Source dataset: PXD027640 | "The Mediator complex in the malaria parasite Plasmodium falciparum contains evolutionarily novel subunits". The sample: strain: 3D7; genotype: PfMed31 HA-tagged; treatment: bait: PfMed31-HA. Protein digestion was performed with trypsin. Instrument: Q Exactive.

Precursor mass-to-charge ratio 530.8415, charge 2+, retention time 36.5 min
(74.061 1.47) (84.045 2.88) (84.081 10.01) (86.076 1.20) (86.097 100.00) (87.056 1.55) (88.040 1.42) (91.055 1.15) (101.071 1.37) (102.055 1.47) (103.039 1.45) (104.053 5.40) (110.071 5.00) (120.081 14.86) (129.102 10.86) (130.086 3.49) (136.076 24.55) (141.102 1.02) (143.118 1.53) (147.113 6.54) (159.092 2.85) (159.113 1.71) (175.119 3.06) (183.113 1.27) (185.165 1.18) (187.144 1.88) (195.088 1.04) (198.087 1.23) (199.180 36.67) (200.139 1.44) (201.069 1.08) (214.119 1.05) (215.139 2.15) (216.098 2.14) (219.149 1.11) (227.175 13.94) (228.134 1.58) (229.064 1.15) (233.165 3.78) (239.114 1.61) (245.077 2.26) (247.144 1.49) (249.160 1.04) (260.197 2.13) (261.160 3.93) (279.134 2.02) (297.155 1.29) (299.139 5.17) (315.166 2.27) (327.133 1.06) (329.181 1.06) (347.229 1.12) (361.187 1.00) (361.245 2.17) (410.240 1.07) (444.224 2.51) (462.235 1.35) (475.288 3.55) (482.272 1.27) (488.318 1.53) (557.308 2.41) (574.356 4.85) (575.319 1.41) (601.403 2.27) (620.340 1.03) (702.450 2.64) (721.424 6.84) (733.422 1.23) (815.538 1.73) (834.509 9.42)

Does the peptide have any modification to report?
No reportable modification.

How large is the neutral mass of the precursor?
1059.668 Da, i.e. (m/z − 1.00728) × 2.

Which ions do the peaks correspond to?
y1 147.113 | y2 260.197 | y3 361.245 | y4 475.288 | y5 574.356 | y6 721.424 | y7 834.509 | b2 227.175 | y1-H2O 129.102 | y1-NH3 130.086 | a2 199.180 | int(TI-CO) 187.144 | int(NT-H2O) 198.087 | int(VN) 214.119 | int(TI) 215.139 | int(NT) 216.098 | int(FV-CO) 219.149 | int(IF-CO) 233.165 | int(FV) 247.144 | int(IF) 261.160 | int(VNT-H2O) 297.155 | int(VNT) 315.166 | int(NTI) 329.181 | int(FVN) 361.187 | int(FVNT) 462.235 | Imm-T 74.061 | Imm-K-NH3 84.081 | Imm-L/I 86.097 | Imm-N 87.056 | Imm-F 120.081

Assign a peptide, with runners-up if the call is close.
1. IIIFVNTIK - 0.99